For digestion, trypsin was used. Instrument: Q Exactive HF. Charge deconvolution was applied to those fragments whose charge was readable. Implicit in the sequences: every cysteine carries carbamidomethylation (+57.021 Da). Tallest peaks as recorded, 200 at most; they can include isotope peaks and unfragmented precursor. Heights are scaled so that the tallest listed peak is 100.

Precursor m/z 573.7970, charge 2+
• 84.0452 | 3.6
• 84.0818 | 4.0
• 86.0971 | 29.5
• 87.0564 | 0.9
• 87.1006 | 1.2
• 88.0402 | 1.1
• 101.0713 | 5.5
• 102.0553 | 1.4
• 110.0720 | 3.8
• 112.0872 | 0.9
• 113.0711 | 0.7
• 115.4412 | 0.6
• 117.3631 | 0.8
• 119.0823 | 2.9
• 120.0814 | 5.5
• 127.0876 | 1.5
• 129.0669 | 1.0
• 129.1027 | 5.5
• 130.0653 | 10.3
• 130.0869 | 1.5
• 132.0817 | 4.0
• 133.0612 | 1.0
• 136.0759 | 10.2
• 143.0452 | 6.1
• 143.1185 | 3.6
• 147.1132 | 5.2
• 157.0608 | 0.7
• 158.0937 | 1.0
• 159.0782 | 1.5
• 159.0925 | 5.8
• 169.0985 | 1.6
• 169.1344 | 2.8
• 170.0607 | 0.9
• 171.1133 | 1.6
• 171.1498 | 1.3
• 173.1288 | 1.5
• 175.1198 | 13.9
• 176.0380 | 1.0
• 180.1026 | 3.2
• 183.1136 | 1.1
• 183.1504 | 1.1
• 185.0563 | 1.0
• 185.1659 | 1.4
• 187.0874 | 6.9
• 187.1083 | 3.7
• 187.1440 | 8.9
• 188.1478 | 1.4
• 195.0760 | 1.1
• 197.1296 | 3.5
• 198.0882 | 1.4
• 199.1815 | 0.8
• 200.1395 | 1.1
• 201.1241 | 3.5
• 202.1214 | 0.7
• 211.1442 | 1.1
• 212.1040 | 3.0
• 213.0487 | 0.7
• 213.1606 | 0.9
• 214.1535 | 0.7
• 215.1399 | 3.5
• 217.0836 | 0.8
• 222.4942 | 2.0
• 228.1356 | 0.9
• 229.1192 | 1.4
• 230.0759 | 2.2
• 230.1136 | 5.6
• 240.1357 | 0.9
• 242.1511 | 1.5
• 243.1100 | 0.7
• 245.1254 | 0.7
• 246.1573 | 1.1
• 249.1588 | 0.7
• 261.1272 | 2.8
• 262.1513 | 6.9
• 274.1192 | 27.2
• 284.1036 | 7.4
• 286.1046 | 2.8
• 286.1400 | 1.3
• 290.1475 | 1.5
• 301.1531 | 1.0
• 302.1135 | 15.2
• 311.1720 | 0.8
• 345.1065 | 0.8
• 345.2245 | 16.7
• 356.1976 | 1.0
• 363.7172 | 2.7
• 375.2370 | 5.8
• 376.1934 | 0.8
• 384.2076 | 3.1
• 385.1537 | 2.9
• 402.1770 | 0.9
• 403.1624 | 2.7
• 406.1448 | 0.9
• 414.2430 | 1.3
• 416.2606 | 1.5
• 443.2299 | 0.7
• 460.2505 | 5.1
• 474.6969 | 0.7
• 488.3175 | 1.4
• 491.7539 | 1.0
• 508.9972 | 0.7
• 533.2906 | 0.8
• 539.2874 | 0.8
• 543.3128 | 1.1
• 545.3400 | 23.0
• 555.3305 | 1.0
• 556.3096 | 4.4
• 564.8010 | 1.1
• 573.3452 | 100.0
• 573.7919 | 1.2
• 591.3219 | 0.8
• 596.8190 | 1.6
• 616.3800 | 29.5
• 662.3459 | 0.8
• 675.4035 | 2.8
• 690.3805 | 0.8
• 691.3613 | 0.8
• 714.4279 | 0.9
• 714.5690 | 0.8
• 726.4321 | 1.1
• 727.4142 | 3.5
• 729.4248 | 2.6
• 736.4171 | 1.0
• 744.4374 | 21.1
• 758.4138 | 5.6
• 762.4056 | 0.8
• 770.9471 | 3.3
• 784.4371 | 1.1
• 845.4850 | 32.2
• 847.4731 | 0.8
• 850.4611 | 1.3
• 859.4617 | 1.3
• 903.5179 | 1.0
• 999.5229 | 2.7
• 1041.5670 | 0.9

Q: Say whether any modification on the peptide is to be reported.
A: Negative.

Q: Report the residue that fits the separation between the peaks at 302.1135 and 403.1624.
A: Measured gap 101.0489 versus residue mass 101.0477: a match to threonine (T).

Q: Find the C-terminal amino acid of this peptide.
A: R, that is, arginine.

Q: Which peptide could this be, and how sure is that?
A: DWTQAGILSR
Est. probability: 0.99

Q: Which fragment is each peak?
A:
Q-17 immonium	84.0452
L/I immonium	86.0971
L/I immonium isotope	87.1006
a1	88.0402
Q immonium	101.0713
R-17 immonium	112.0872
AG internal	129.0669
GI-28 internal	143.1185
y1-17	158.0937
W immonium	159.0925
GI internal	171.1133
LS-28 internal	173.1288
y1	175.1198
LS-18 internal	183.1136
LS internal	201.1241
TQ-18 internal	212.1040
TQ internal	230.1136
AGI internal	242.1511
y2-17	245.1254
y2	262.1513
a2	274.1192
b2-18	284.1036
TQA internal	301.1531
b2	302.1135
y7-18(2+)	363.7172
y3	375.2370
b3-18	385.1537
b3	403.1624
y8-18(2+)	414.2430
y4	488.3175
y5	545.3400
p-18(2+)	564.8010
y6	616.3800
y7-18	726.4321
y7-17	727.4142
y7	744.4374
y8	845.4850